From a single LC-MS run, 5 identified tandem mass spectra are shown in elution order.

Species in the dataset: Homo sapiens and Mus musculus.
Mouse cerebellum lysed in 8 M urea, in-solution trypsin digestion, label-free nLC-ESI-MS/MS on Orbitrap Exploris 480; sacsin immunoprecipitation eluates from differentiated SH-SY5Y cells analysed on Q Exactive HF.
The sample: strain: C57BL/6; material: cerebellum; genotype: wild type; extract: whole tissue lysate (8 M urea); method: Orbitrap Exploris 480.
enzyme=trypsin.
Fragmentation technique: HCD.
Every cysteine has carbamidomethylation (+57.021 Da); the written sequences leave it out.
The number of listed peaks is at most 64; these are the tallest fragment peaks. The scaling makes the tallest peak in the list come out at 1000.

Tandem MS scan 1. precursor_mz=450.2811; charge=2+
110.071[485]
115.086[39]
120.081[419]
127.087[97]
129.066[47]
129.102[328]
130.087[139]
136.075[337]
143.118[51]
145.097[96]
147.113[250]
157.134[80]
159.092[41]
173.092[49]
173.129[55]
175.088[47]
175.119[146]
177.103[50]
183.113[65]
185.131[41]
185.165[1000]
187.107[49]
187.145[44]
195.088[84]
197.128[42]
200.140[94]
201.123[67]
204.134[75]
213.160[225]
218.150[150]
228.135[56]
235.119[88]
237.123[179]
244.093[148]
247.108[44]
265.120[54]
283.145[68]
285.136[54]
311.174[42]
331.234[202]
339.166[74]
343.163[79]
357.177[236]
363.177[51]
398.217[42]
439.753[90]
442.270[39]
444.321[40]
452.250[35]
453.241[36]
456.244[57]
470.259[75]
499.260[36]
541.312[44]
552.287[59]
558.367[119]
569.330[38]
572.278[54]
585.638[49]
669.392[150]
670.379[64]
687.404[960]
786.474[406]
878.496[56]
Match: LVENILAK (99%)
Assigned peaks:
  129.102 y1-18
  130.087 y1-17
  147.113 y1
  185.165 a2
  200.140 y2-18
  201.123 y2-17
  213.160 b2
  218.150 y2
  228.135 NI internal
  244.093 EN internal
  331.234 y3
  339.166 ENI-18 internal
  343.163 VEN internal
  357.177 ENI internal
  444.321 y4
  456.244 b4
  470.259 ENIL internal
  558.367 y5
  569.330 b5
  669.392 y6-18
  670.379 y6-17
  687.404 y6
  786.474 y7

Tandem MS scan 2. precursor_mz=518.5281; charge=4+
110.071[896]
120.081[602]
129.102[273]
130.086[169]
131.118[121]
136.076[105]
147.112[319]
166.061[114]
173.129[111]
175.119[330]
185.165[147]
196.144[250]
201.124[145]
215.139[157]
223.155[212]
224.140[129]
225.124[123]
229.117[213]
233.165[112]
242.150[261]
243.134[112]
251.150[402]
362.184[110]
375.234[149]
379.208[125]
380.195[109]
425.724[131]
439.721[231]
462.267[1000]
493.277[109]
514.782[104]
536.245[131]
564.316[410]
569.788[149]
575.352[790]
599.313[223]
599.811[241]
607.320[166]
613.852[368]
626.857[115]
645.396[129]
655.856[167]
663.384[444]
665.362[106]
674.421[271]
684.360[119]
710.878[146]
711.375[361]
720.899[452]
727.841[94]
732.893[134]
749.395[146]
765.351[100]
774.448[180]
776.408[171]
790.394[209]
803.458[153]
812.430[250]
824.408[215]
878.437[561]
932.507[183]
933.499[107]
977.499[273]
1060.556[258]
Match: HLEINPDHPIMETLRQK (90%)
Assigned peaks:
  110.071 H immonium
  129.102 y1-18
  130.086 y1-17
  147.112 y1
  223.155 a2
  251.150 b2
  362.184 b3-18
  379.208 y6-17^2
  380.195 b3
  493.277 b4
  607.320 b5
  626.857 y10^2
  645.396 y5
  684.360 y11^2
  732.893 y12^2
  774.448 y6
Looks chimeric with: IQIHQEEVLSSLR, charge 3, m/z 517.95; its peaks: y1 175.119, b2 242.150, y3 375.234, y4 462.267, y5 575.352, y6 674.421, b6 749.395, y7 803.458, b7 878.437, y8 932.507

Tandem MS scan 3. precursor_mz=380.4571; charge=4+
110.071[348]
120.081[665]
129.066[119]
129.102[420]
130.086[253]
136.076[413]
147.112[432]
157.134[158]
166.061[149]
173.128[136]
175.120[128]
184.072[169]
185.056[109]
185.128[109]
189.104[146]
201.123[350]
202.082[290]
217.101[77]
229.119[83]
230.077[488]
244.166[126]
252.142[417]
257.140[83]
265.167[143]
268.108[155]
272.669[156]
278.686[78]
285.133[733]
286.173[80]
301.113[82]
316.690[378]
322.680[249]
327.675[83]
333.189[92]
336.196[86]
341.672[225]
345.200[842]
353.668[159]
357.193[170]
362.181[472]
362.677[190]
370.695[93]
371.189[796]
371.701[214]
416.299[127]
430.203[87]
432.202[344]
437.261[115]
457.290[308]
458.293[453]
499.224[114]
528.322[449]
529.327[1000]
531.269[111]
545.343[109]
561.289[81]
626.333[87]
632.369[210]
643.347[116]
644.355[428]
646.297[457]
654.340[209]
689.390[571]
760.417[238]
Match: FHFVDLAGSERLK (99%)
Assigned peaks:
  110.071 H immonium
  120.081 F immonium
  129.066 AG internal
  129.102 y1-18
  130.086 y1-17
  147.112 y1
  157.134 LA-28 internal
  185.128 LA internal
  201.123 DL-28 internal
  229.119 DL internal
  257.140 a2
  285.133 b2
  316.690 y5^2
  336.196 y6-18^2
  345.200 y6^2
  371.189 b6-18^2
  416.299 y3
  430.203 GSER internal
  432.202 b3
  437.261 y8^2
  531.269 b4
  545.343 y4
  632.369 y5
  646.297 b5
  689.390 y6

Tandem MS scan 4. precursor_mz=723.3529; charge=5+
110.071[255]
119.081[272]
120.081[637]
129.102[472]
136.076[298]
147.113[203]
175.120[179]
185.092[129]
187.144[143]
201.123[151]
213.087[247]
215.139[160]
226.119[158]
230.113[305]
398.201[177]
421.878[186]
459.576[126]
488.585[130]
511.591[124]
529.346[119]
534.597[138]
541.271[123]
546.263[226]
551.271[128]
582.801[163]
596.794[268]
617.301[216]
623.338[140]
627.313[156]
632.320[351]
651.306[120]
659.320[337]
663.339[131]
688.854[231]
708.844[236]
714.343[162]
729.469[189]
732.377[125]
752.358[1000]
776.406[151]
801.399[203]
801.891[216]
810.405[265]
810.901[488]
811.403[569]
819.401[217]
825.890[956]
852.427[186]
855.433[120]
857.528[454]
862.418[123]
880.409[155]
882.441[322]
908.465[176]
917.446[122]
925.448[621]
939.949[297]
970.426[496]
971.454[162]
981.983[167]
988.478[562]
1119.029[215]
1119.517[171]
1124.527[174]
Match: ERSLLHGDFHALSSSPDLFSYIRHWDQNER (90%)
Assigned peaks:
  110.071 H immonium
  120.081 F immonium
  136.076 Y immonium
  175.120 y1
  185.092 SP internal
  201.123 SL internal
  213.087 PD internal
  398.201 b10^3
  421.878 b11^3
  459.576 b12^3
  488.585 b13^3
  546.263 y4
  596.794 b10^2
  617.301 b17^3
  627.313 y9^2
  632.320 b11^2
  659.320 y15^3
  688.854 b12^2
  708.844 y10^2
  732.377 b13^2
  752.358 y11^2
  776.406 b7-17
  810.405 b15-18^2
  810.901 b15-17^2
  811.403 b15-17^2 M+1
  819.401 b15^2
  825.890 y12^2
  882.441 y13^2
  908.465 b8
  925.448 b17^2
  939.949 y14^2
  981.983 b18^2
  988.478 y15^2
  1119.029 y18^2

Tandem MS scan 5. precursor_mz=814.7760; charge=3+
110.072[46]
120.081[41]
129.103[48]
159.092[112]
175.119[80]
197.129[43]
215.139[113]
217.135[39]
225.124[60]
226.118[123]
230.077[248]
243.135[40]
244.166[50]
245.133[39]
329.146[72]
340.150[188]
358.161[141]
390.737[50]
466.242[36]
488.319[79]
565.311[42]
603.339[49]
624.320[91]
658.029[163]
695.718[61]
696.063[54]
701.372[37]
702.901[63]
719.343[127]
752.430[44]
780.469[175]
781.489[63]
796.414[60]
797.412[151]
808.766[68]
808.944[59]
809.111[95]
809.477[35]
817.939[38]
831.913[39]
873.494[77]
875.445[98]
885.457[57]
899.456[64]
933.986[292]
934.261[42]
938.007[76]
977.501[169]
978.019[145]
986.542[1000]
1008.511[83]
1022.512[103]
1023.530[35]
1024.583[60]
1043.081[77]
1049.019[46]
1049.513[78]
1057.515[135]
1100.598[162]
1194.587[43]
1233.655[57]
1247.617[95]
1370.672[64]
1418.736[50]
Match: ELDLPEELVSRHPFPGPGLAIR (90%)
Assigned peaks:
  110.072 H immonium
  120.081 F immonium
  175.119 y1
  215.139 a2
  225.124 b2-18
  243.135 b2
  340.150 b3-18
  358.161 b3
  390.737 y8^2
  702.901 y13^2
  752.430 y14^2
  780.469 y8
  808.766 precursor-18^3
  809.111 precursor-17^3
  831.913 b14^2
  873.494 y16^2
  938.007 y17^2
  977.501 b18-17^2
  978.019 y18-17^2
  986.542 y18^2
  1024.583 y10
  1043.081 y19^2
  1100.598 y20^2
  1418.736 b12